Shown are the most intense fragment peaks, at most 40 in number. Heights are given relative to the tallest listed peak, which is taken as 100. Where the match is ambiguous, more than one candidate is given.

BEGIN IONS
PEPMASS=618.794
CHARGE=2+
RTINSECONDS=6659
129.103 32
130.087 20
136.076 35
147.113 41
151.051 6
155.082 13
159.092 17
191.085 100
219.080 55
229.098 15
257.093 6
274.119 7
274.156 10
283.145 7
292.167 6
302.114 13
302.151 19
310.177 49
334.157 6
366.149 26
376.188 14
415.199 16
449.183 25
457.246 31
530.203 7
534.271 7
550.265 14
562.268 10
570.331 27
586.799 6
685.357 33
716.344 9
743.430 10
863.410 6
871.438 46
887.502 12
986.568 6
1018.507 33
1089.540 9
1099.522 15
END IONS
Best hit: M(+15.99)AFWDLFYK (prob. 99%)
Modified residues: oxidation on M1
Elemental formula: C62H81N11O14S
Matched intensity: 85%
Cleavages seen: 8 of 8
Neutral mass: 1235.573 Da
Explained peaks:
mz,ion
191.085,a2
219.080,b2
310.177,y2
871.438,y6
147.113,y1
136.076,Imm-Y
685.357,y5
1018.507,y7
129.103,y1-H2O
457.246,y3
570.331,y4
366.149,b3
449.183,internal FWD
130.087,y1-NH3
302.151,b3-CH4SO
159.092,Imm-W
415.199,internal WDL
376.188,internal DLF
302.114,internal WD
155.082,b2-CH4SO
562.268,internal FWDL
716.344,b6-CH4SO
1089.540,y8
274.119,internal WD-CO
334.157,internal FW
863.410,b7-CH4SO
292.167,y2-H2O

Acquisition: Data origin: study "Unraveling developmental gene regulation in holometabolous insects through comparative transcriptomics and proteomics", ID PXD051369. The specimen is from Bombyx mori. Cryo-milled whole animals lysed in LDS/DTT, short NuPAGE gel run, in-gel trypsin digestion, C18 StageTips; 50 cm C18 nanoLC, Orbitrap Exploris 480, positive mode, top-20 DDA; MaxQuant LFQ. Sample details: material: whole animal; time: pupa, day 3 post-pupation; stage: pupa. Peptides were generated by digestion with trypsin. Measured on Orbitrap Exploris 480 (HCD).